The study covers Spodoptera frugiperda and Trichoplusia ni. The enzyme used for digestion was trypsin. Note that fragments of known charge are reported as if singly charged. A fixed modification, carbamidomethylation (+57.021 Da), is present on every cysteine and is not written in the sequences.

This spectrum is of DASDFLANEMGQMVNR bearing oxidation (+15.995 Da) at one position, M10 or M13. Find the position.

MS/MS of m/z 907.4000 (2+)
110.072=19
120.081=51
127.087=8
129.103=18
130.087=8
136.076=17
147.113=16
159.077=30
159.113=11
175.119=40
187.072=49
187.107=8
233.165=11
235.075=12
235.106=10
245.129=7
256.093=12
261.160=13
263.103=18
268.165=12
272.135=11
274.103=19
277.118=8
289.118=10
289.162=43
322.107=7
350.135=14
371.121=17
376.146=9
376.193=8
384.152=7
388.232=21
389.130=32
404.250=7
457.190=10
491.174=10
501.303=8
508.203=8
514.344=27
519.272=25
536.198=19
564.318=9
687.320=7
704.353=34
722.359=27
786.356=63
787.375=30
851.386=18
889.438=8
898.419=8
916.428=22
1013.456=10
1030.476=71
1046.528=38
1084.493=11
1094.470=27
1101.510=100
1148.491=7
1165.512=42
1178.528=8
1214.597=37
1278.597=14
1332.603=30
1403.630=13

The residue carrying it is M10: DASDFLANEM[Oxidation]GQMVNR. Judged by y4 at 519.272 and y6 at 704.353, the fit is to M10 and not to M13.

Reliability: 99%
Annotation: 120.081 = immonium F, 159.077 = a2, 175.119 = y1, 187.072 = b2, 256.093 = b3-H2O, 272.135 = y2-NH3, 274.103 = b3, 289.162 = y2, 350.135 = int SDF, 371.121 = b4-H2O, 388.232 = y3, 389.130 = b4, 508.203 = a5, 519.272 = y4, 536.198 = b5, 687.320 = y6-NH3, 704.353 = y6, 851.386 = y7, 916.428 = y8-CH4SO, 1030.476 = y9-CH4SO, 1094.470 = y9, 1101.510 = y10-CH4SO, 1148.491 = y10-NH3, 1165.512 = y10, 1214.597 = y11-CH4SO, 1278.597 = y11